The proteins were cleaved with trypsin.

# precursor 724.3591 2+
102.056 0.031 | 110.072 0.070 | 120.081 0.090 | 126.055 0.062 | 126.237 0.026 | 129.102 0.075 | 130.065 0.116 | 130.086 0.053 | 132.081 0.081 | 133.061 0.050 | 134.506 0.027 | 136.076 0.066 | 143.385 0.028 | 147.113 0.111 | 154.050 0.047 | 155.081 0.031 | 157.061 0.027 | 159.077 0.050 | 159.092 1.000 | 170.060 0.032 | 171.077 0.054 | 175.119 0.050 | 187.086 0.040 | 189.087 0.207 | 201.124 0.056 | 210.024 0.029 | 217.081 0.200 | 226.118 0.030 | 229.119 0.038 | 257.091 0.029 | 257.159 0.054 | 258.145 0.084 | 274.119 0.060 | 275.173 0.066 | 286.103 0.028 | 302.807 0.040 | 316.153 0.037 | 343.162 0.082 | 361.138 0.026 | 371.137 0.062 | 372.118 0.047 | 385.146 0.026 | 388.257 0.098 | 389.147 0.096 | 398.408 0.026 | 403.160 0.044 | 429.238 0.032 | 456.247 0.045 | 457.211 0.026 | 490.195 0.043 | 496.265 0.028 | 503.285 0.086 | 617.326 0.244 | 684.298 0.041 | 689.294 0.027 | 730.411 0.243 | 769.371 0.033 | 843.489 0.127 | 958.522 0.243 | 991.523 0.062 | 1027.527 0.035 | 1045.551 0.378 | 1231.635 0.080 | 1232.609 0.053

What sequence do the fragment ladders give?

With a charge of 2+, the precursor at m/z 724.3591 amounts to 1446.704 Da as a neutral molecule.

y series | from C-terminus | start H2O + H+ (19.018):
y1 147.113: +128.095 = K
y2 275.173: +128.060 = Q
y3 388.257: +113.084 = L/I
y4 503.285: +115.028 = D
y5 617.326: +114.041 = N
y6 730.411: +113.085 = L/I
y7 843.489: +113.078 = L/I
y8 958.522: +115.033 = D
y9 1045.551: +87.029 = S
y10 1231.635: +186.084 = W
What is left from the last y ion to MH+: 216.08 = a gap (could be D + T, or E + S, in either order)

b series, N-terminal residue first, counted from a proton (1.007):
b2 217.081: +216.074 = a gap (could be D + T, or E + S, in either order)
b3 403.160: +186.079 = W
b4 490.195: +87.035 = S

From these steps alone: [216.074]WSDLLNDLQK. L is written for L/I.

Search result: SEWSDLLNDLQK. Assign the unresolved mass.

216.074 = SE (calculated 216.075)
Its calculated mass is 1446.699 Da, and the precursor gives 1446.704.

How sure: secure, 99%
Fragment matches:
* 159.092 = imm W
* 1045.551 = y9
* 617.326 = y5
* 958.522 = y8
* 730.411 = y6
* 189.087 = a2
* 217.081 = b2
* 843.489 = y7
* 147.113 = y1
* 388.257 = y3
* 389.147 = internal WSD
* 503.285 = y4
* 258.145 = y2-NH3
* 343.162 = internal LND
* 1231.635 = y10
* 129.102 = y1-H2O
* 275.173 = y2
* 371.137 = internal WSD-H2O
* 274.119 = internal WS
* 201.124 = internal DL-CO
* 257.159 = y2-H2O
* 130.086 = y1-NH3
* 456.247 = internal DLLN
* 403.160 = b3
* 490.195 = b4
* 229.119 = internal DL
* 316.153 = internal SDL
* 429.238 = internal SDLL
* 102.056 = imm E
* 385.146 = b3-H2O